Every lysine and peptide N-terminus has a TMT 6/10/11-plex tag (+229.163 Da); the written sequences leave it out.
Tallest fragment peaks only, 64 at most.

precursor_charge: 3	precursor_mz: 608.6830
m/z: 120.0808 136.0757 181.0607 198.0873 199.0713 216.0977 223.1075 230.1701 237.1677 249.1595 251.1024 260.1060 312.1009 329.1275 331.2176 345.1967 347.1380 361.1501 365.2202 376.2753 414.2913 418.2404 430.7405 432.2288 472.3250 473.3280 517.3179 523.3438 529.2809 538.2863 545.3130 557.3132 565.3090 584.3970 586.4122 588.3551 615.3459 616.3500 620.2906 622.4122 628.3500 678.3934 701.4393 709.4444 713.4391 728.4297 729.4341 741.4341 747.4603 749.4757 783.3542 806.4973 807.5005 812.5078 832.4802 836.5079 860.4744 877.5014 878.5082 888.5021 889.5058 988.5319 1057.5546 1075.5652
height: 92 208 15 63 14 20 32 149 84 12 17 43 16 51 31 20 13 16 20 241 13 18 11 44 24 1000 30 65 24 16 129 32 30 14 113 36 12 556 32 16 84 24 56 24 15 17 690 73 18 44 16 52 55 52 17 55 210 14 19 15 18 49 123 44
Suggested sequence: DSLALMQSYLPK
Probability: 0.99
Mods: only the fixed ones; Theoretical neutral mass: 1823.0269 Da; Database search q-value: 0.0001; From protein: 26S proteasome non-ATPase regulatory subunit 1 (Rpn2, Q9V3P6); Protein positions: 433-444; Order not shown by the fragments: none
Marked peaks:
| m/z | ion |
|---|---|
| 473.3280 | y2 |
| 729.4341 | b5 |
| 616.3500 | b4 |
| 376.2753 | y1 |
| 860.4744 | b6 |
| 136.0757 | Imm-Y |
| 230.1701 | whole tag |
| 545.3130 | b3 |
| 1057.5546 | b8-H2O |
| 586.4122 | y3 |
| 237.1677 | y2^2 |
| 198.0873 | internal-QS-H2O |
| 701.4393 | a5 |
| 836.5079 | y5 |
| 329.1275 | internal-MQS-H2O |
| 988.5319 | b7 |
| 1075.5652 | b8 |
| 749.4757 | y4 |
| 432.2288 | b2 |
| 260.1060 | internal-MQ |
| 588.3551 | a4 |
| 223.1075 | internal-SY-CO |
| 517.3179 | a3 |
| 345.1967 | b1 |
| 216.0977 | internal-QS |
| 251.1024 | internal-SY |
| 832.4802 | a6 |
| 347.1380 | internal-MQS |

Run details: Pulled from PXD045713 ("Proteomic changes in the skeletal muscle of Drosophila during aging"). The sample is from Drosophila melanogaster. The sample: run type: fraction series; strain: w1118; material: thorax (skeletal muscle), male; mixed conditions: age 1 week and 8 weeks; fraction: 6. Proteins were cut into peptides with trypsin. The measurements used Orbitrap Fusion as the mass spectrometer and HCD for fragmentation.